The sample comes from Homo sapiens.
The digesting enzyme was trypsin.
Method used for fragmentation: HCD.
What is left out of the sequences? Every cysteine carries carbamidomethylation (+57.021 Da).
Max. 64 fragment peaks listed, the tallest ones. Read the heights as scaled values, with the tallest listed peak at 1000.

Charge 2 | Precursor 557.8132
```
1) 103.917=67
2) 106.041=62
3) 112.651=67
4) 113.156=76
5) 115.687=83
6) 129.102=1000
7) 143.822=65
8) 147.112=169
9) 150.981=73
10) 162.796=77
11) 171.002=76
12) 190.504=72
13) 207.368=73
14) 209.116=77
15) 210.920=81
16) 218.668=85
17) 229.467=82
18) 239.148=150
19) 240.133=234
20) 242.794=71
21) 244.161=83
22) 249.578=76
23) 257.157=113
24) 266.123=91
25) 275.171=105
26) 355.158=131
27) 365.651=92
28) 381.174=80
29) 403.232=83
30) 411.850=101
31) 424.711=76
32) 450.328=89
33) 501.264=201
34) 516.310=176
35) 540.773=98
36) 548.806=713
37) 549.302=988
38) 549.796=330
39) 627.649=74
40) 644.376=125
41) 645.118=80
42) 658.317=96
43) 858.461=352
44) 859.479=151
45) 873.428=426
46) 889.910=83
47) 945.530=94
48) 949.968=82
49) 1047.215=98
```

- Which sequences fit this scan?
  * QKDVQLQQK 0.99

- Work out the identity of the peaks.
  y1-H2O 129.102; parent-NH3(2+) 549.302; parent-H2O(2+) 548.806; y7 858.461; b2-NH3 240.133; y4 516.310; y1 147.112; b2-H2O 239.148; b3-NH3 355.158; y5 644.376; b2 257.157; y2 275.171; y3 403.232

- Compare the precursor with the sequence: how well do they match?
  Compared with the calculated m/z (557.8144), the error amounts to -2.1 ppm.

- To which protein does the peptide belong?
  Golgin subfamily B member 1 (GOLGB1, Q14789), residues 70 to 78.

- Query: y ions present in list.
  y1, y2, y3, y4, y5 and y7.

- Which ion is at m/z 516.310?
  That peak, m/z 516.310, is y4: the last 4 residues (LQQK), charge 1+.